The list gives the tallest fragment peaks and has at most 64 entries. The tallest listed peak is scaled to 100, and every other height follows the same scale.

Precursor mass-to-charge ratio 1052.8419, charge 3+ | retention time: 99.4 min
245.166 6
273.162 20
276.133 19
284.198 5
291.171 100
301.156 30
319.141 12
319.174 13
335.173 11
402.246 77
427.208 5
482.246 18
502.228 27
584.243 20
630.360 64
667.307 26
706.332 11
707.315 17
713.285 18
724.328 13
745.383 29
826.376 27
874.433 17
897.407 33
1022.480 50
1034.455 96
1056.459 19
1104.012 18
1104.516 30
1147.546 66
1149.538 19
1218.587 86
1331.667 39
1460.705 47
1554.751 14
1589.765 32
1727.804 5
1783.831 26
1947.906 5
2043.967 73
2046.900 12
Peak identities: int GLL = 284.198, a2 = 291.171, b2-H2O = 301.156, int NFG = 319.141, y3 = 402.246, b4-H2O = 502.228, y5 = 630.360, b5 = 667.307, b6-H2O = 706.332, b6-NH3 = 707.315, b6 = 724.328, y6 = 745.383, y7 = 874.433, y17^2 = 1022.480, y8 = 1034.455, y18^2 = 1104.012, y18^2 13C = 1104.516, y9 = 1147.546, y10 = 1218.587, y11 = 1331.667, y12 = 1460.705, y13 = 1589.765, y15 = 1783.831, y17 = 2043.967
Plausible peptides:
- (ac)-LYSNFGLLYPYGHEELAIC(cam)EDIDQVR [85%]
PTMs: acetylation on the N-terminus and carbamidomethylation on C19; Formula: C143H210N34O45S; Calculated mass: 3155.4910 Da; Share of listed intensity explained: 79%; Bonds covered: 15 of 25; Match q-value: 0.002; Order not shown by the fragments: L1-F5, P10-Y11, G12-H13, I22-D23, Q24-R26

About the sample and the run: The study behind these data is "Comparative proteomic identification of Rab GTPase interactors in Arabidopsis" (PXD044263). Organism of origin: Arabidopsis thaliana. enzyme=trypsin. Instrument used: Q Exactive.